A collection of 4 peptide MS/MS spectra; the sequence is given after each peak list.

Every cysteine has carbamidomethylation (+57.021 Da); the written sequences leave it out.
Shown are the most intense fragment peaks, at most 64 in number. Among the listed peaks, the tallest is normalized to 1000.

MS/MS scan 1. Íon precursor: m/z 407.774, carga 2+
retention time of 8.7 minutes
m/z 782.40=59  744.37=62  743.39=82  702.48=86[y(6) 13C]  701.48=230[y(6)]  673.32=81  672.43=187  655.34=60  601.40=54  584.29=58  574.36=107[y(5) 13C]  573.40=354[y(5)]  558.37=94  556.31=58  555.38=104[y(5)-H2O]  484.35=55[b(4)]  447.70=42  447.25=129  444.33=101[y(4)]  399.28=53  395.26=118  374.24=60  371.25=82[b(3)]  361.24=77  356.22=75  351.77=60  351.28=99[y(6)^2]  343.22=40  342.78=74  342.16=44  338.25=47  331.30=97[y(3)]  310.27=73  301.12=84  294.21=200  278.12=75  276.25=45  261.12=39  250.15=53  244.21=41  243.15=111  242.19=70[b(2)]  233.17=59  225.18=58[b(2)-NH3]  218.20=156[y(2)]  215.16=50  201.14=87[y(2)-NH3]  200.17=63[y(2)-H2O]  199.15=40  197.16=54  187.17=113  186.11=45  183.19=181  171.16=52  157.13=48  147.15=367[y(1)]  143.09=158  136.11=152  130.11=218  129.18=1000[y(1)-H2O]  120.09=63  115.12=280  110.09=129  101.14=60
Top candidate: LKELLAK
Assignment confidence: 90%

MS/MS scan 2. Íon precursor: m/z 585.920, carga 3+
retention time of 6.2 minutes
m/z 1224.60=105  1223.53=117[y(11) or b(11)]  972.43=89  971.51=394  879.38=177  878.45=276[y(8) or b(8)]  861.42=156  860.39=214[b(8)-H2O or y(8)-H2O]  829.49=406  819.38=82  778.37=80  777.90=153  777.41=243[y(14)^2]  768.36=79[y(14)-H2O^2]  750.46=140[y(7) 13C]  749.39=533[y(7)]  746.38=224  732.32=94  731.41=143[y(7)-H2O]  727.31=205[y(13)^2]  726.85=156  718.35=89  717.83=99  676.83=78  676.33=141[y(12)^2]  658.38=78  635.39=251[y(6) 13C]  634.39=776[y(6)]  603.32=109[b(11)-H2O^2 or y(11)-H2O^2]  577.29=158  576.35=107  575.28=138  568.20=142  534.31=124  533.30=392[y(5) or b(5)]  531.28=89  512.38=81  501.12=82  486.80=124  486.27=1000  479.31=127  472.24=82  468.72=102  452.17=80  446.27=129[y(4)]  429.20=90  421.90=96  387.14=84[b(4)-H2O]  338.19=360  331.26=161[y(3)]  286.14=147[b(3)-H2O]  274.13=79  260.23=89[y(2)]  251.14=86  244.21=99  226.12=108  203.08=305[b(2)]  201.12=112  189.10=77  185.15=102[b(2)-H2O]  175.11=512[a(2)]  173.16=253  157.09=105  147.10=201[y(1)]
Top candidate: DSTTKDDDEDTSDALK
Assignment confidence: 99%

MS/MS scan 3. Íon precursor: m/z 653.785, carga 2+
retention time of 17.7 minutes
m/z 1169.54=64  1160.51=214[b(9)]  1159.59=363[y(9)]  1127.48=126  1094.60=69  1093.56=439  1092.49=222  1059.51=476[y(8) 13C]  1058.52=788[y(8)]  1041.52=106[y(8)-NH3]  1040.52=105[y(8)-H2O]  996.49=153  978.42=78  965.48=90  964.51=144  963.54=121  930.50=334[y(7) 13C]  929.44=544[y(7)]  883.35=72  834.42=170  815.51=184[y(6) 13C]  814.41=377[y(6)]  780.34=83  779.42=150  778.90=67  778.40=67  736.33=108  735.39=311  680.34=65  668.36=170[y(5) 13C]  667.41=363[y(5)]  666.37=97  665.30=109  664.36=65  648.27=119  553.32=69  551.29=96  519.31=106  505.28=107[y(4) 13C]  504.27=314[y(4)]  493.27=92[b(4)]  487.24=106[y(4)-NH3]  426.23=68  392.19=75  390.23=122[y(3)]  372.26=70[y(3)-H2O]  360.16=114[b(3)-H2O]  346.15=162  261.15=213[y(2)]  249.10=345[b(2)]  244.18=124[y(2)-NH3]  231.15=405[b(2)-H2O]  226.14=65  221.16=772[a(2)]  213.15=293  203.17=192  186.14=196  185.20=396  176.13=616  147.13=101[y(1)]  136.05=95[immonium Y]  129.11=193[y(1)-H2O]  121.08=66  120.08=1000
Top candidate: FTEDFYNENK
Assignment confidence: 99%

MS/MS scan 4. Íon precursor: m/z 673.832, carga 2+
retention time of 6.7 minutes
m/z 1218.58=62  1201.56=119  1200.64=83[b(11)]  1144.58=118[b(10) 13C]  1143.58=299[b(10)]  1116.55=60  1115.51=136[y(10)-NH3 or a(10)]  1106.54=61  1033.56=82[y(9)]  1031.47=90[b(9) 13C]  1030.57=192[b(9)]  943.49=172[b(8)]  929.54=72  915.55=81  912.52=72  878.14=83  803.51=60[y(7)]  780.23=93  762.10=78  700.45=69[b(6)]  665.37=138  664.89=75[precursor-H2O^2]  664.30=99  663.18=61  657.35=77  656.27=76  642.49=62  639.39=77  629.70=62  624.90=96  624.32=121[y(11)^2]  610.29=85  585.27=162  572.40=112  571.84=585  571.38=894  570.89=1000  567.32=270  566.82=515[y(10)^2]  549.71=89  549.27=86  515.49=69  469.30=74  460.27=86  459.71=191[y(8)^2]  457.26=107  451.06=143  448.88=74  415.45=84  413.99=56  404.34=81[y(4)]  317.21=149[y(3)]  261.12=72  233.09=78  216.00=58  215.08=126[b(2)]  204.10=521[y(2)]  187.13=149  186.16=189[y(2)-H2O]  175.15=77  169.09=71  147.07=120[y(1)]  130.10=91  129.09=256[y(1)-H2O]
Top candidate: VDVDDRNESIGK
Assignment confidence: 99%

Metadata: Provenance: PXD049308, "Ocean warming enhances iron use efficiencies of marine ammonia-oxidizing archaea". Sample source (organism): Nitrosopumilus maritimus SCM1. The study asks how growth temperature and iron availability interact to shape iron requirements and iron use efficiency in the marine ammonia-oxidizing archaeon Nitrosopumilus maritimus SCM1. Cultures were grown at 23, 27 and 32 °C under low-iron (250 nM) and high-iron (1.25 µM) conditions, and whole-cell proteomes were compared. Cleaved with trypsin. Spectra were acquired on Orbitrap Fusion. Expect fragment mass errors of up to 0.5 m/z.